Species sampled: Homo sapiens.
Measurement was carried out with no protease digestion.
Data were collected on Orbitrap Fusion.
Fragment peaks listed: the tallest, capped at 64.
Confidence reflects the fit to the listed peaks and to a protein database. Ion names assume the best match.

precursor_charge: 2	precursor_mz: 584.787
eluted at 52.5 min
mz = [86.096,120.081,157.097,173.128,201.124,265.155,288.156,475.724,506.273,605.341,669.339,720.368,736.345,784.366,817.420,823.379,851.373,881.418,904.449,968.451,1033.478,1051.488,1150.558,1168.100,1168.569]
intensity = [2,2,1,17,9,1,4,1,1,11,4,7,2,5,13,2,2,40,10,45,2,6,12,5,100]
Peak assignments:
parent 1168.569
y8 968.451
y7 881.418
a2 173.128
y7-CH4SO 817.420
y5-CH4SO 605.341
y8-CH4SO 904.449
b2 201.124
y6-CH4SO 720.368
b9 1051.488
y6 784.366
y5 669.339
b3 288.156
imm. L/I 86.096
b9-H2O 1033.478
imm. F 120.081
y8-H2O++ 475.724
y2 265.155
Possible sequences: {"SLSPDM[+15.9949]RTFV": "99%"}
PTMs: oxidation on M6
Formula: C50H81N13O17S
Bonds covered: 6 of 9
From protein: Guanine nucleotide-binding protein subunit beta-4 (GNB4, Q9HAV0)
Protein positions: 191-200
Species: Homo sapiens
Precursor neutral mass: 1167.559 Da